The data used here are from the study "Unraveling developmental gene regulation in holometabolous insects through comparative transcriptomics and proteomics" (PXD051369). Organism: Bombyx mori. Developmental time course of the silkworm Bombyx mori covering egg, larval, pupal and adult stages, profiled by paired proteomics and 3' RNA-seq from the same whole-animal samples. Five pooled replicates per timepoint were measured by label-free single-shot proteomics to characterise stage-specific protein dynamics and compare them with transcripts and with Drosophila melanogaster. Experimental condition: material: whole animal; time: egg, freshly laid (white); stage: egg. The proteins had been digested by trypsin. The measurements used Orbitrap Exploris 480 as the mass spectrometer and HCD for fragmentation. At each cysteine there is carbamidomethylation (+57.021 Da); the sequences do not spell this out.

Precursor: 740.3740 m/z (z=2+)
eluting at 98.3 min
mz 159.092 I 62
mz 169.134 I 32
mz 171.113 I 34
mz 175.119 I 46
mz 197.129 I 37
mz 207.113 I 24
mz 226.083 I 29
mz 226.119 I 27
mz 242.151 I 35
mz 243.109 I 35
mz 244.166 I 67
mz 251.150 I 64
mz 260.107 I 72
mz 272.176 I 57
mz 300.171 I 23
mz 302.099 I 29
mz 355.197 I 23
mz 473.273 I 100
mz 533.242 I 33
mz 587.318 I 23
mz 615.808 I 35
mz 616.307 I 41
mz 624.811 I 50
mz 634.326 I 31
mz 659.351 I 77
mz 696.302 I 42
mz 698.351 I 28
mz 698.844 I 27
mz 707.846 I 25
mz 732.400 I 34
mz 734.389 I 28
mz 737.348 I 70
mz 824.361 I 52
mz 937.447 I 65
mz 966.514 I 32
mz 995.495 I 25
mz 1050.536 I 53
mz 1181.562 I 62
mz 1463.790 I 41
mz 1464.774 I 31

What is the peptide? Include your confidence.
#1 GIMQLIQYCEPK	99%

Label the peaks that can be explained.
  244.166 y2+
  937.447 y7+
  1050.536 y8+
  824.361 y6+
  696.302 y5+
  171.113 b2+
  533.242 y4+
  355.197 y3-H2O+
Apparently also in the isolation window: LWGENFFNPQTK, 2+, precursor 740.87. Ions: b2+ 300.171, y4+ 473.273, y5+ 587.318, y6+ 734.389, y8+ 995.495, y10+ 1181.562